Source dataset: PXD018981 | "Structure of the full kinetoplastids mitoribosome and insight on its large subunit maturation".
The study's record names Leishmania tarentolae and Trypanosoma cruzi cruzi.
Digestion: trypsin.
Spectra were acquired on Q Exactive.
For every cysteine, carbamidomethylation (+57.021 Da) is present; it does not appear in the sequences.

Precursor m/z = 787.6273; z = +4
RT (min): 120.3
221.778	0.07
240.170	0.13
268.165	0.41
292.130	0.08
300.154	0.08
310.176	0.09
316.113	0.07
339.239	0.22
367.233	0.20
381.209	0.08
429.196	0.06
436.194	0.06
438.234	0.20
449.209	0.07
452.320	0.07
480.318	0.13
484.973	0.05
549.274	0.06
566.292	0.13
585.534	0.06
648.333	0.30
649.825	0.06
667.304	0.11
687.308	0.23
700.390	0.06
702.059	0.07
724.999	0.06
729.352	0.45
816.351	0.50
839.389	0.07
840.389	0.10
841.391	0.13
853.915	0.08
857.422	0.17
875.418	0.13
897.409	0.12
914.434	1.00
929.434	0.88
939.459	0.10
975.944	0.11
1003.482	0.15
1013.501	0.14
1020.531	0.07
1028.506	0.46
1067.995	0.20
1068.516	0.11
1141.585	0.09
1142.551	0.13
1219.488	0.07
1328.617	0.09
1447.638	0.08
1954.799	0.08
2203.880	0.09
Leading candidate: ALDEEM[Oxidation]ERDNKVFILGEEVGQYQGAYK (0.99)
Molecular formula: C137H211N35O48S; Theoretical neutral mass: 3146.4866 Da; Precursor mass error: -2.1 ppm; Explained intensity: 41%; Bond coverage: 14 of 26; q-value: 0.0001; Precursor neutral mass: 3146.480 Da
Peak identities:
mz,ion
292.130,int GAY
300.154,b3
310.176,y2
316.113,int GEE
381.209,y3
429.196,b4
438.234,y4
449.209,y8-NH3^2+
549.274,y5-NH3
566.292,y5
729.352,y6
840.389,y7-NH3
853.915,b14^2+
857.422,y7
897.409,y8-NH3
914.434,y8
1003.482,b17^2+
1013.501,y9
1067.995,b18^2+
1142.551,y10
1219.488,b10
1328.617,y12